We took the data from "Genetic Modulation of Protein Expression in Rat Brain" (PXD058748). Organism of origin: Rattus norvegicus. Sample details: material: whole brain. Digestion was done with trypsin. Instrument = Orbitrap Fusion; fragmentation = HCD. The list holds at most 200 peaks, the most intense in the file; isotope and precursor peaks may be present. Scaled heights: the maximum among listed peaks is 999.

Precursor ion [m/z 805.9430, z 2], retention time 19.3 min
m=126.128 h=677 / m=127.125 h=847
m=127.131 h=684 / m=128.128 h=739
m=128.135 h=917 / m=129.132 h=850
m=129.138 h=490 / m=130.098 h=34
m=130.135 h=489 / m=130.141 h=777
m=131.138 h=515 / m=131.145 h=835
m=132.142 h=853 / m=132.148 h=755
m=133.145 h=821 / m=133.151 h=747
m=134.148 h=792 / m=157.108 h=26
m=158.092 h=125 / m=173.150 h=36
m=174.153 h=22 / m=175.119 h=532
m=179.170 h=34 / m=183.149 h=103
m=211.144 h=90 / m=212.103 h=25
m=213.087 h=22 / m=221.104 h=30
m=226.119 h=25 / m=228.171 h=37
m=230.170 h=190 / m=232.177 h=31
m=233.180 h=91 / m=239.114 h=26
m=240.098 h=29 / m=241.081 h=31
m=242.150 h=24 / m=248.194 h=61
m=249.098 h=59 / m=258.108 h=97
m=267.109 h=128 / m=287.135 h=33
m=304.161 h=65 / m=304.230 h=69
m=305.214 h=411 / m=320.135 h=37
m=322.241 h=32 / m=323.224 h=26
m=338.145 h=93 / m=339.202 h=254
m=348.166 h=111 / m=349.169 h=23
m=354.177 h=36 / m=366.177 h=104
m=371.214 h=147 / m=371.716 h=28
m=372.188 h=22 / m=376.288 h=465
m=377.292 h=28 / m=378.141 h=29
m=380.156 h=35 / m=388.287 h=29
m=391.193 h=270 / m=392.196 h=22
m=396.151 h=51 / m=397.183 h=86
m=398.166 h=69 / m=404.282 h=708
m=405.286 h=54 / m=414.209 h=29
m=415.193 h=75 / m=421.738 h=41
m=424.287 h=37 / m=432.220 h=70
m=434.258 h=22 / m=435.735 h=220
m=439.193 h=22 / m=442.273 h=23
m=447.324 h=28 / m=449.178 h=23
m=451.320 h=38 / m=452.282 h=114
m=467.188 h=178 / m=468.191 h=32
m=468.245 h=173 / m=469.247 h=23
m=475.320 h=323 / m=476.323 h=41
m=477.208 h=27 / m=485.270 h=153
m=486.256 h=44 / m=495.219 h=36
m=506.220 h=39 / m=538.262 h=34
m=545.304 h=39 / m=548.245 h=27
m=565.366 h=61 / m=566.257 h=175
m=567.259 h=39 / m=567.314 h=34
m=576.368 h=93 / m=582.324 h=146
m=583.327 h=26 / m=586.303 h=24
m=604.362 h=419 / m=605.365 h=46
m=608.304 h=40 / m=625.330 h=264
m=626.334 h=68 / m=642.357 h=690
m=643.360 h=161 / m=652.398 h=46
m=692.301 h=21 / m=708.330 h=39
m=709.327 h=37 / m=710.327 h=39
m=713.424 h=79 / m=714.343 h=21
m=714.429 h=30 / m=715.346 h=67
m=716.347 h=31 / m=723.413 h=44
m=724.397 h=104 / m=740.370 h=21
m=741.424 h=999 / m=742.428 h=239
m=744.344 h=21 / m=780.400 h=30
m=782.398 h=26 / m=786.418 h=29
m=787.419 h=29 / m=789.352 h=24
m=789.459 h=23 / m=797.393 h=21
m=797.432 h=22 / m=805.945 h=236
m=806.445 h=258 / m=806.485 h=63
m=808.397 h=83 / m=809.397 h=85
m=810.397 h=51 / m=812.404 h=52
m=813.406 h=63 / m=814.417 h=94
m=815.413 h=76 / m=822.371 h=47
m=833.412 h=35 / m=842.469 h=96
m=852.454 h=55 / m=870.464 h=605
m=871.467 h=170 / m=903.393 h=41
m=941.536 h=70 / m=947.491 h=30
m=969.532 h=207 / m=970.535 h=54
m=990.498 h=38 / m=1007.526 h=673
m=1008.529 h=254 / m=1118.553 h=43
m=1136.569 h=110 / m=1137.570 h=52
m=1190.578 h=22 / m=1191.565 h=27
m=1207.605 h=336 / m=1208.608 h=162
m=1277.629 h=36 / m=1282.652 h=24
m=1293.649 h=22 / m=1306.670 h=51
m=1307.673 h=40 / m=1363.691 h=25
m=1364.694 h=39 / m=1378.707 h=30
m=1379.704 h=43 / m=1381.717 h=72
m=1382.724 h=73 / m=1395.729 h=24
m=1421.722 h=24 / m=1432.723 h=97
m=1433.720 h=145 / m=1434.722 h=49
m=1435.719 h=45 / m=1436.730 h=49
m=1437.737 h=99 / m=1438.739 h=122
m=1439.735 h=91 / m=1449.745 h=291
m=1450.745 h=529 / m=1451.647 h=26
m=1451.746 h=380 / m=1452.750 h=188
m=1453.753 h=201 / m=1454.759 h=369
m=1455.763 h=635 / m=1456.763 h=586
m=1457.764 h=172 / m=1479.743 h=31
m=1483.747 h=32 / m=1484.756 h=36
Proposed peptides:
1) (tmtpro)-VAEHEVPLQER, very high
Theoretical neutral mass: 1609.8749 Da; Precursor error: -2.1 ppm; Explained intensity: 74%; Bonds covered: 10 of 10; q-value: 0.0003; Protein: RAB11 binding and LisH domain, coiled-coil and HEAT repeat containing (Relch, A0A8I6GIS7); Species: Rattus norvegicus; Measured neutral mass: 1609.871 Da
Peaks accounted for:
ion	m/z
y1	175.119
y2	304.161
y3	432.220
y4	545.304
y5	642.357
y6²⁺	371.214
y8	1007.526
y9	1136.569
y10	1207.605
b1	404.282
b2	475.320
b3	604.362
b4	741.424
b5	870.464
b5²⁺	435.735
b6	969.532
b6²⁺	485.270
y1-H2O	157.108
y1-NH3	158.092
y2-NH3	287.135
y3-H2O	414.209
y3-NH3	415.193
y5-NH3	625.330
y6-NH3	724.397
y8-NH3	990.498
y9-H2O	1118.553
y10-NH3	1190.578
b4-H2O	723.413
b5-H2O	852.454
a1	376.288
a2	447.324
a3	576.368
a4	713.424
a5	842.469
a6	941.536
prec-NH3²⁺	797.432
prec²⁺	805.945
internal-PL-CO	183.149
internal-PL	211.144
internal-EH-CO	239.114
internal-QE-H2O	240.098
internal-LQ	242.150
internal-EH-H2O	249.098
internal-QE	258.108
internal-EH	267.109
internal-AEH-H2O	320.135
internal-AEH	338.145
internal-PLQ	339.202
internal-HEV-H2O	348.166
internal-HEV	366.177
internal-EHE-H2O	378.141
internal-EHE	396.151
internal-AEHE	467.188
internal-PLQE	468.245
internal-EHEV	495.219
whole tag	305.214
tag reporter	126.128
tag reporter	127.125
tag reporter	127.131
tag reporter	128.128
tag reporter	128.135
tag reporter	129.132
tag reporter	129.138
tag reporter	130.135
tag reporter	130.141
tag reporter	131.138
tag reporter	131.145
tag reporter	132.142
tag reporter	132.148
tag reporter	133.145
tag reporter	133.151
tag reporter	134.148
internal-HEV-H2O+i	349.169
y6²⁺+i	371.716
a1+i	377.292
b1+i	405.286
internal-AEHE+i	468.191
internal-PLQE+i	469.247
b2+i	476.323
b3+i	605.365
y5-NH3+i	626.334
y5+i	643.360
a4+i	714.429
b4+i	742.428
prec²⁺+i	806.445
b5+i	871.467
b6+i	970.535
y8+i	1008.529
y9+i	1137.570
y10+i	1208.608